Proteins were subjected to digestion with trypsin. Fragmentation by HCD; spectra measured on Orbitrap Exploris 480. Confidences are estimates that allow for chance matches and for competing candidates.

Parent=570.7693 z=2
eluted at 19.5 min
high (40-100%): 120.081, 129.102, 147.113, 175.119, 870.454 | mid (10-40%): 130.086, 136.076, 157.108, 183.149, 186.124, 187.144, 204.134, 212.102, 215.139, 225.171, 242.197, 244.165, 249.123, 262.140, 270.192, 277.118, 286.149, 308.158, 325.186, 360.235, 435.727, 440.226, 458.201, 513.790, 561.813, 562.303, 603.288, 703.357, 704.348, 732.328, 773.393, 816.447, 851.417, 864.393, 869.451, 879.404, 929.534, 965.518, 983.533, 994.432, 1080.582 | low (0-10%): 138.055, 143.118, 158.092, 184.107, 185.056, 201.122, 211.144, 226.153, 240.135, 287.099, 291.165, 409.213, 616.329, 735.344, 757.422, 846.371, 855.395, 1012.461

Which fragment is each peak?
147.113  y1
262.140  y2
409.213  y3
855.395  y7
286.149  b2
440.226  b4
603.288  b5
732.328  b6
879.404  b7
994.432  b8
129.102  y1-H2O
130.086  y1-NH3
212.102  b4-NH3^2+
120.081  F immonium
136.076  Y immonium

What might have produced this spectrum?
REPGYEFDK, 0.99

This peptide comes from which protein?
NusB/RsmB/TIM44 domain-containing protein (At4g26370, A0A654FSY8), residues 130 to 138; the same sequence is also encoded elsewhere (other genes: 1).

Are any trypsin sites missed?
1, namely after R1.

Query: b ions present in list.
b2, b4, b5, b6, b7 and b8.

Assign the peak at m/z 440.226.
The ion b4 accounts for m/z 440.226: the first 4 residues (REPG), charge 1+.